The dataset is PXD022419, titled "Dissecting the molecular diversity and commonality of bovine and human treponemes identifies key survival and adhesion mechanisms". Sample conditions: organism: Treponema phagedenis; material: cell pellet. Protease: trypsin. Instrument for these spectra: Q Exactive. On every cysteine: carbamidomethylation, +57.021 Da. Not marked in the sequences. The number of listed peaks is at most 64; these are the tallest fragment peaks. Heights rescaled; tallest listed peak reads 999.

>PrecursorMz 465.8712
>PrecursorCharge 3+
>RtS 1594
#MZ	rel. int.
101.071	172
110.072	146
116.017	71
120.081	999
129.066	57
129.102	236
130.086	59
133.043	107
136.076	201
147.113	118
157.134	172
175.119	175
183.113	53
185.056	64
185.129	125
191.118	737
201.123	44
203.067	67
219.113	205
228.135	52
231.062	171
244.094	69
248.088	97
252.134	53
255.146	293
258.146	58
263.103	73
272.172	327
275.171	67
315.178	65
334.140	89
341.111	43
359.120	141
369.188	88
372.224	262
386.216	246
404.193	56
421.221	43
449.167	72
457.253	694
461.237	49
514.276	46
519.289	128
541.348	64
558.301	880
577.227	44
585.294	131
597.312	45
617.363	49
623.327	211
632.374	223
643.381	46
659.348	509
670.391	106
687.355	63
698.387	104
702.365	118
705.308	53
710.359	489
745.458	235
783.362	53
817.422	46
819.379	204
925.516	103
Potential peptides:
#1 AFDDQCTTANPR (0.99)
Modifications: only the fixed ones | Chemical formula: C56H86N18O22S | Theoretical neutral mass: 1394.5885 Da | Precursor error: +2.4 ppm | Matched intensity: 59% | From protein: Aldehyde-alcohol dehydrogenase (adhE, A0A0B7H3C5) | Precursor neutral mass: 1394.592 Da | Order not shown by the fragments: A1-F2
Fragment assignments: 175.119 = y1; 272.172 = y2; 386.216 = y3; 457.253 = y4; 558.301 = y5; 659.348 = y6; 819.379 = y7; 219.113 = b2; 334.140 = b3; 449.167 = b4; 577.227 = b5; 255.146 = y2-NH3; 369.188 = y3-NH3; 191.118 = a2; 203.067 = internal DD-CO; 231.062 = internal DD; 244.094 = internal DQ; 263.103 = internal FD; 359.120 = internal DDQ; 101.071 = immonium Q; 120.081 = immonium F; 133.043 = immonium C(cam)